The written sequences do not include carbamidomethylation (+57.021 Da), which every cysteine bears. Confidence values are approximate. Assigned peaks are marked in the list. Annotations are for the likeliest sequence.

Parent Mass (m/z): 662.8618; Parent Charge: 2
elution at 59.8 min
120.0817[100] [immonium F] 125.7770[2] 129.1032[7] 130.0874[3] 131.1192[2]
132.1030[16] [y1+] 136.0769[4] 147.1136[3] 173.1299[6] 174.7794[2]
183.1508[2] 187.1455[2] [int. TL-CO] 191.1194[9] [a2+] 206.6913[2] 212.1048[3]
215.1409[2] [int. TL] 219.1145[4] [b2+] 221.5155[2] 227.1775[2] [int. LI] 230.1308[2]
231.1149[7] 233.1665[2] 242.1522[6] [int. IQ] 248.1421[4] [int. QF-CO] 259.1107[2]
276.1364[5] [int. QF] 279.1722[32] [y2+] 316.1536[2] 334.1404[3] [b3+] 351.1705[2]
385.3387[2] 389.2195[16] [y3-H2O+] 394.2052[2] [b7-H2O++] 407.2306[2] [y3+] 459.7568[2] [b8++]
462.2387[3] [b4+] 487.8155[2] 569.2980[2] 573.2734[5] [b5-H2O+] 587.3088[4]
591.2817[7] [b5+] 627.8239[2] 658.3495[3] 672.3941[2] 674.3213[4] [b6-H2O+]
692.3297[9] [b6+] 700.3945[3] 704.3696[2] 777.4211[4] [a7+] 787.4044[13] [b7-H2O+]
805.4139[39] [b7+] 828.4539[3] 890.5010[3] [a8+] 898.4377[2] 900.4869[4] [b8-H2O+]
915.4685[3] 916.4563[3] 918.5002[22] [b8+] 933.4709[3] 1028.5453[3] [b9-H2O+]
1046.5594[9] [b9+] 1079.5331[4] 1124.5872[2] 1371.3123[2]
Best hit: FADKETLIQFL
How sure: 0.99
Elemental formula: C63H97N13O18; Monoisotopic mass: 1323.7075 Da; Cleavages seen: 9 of 10; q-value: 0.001; Observed mass: 1323.709 Da; Order taken from the database: F1-A2

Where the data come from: The digesting enzyme was trypsin. MS instrument: Orbitrap Exploris 480 | fragmentation: HCD.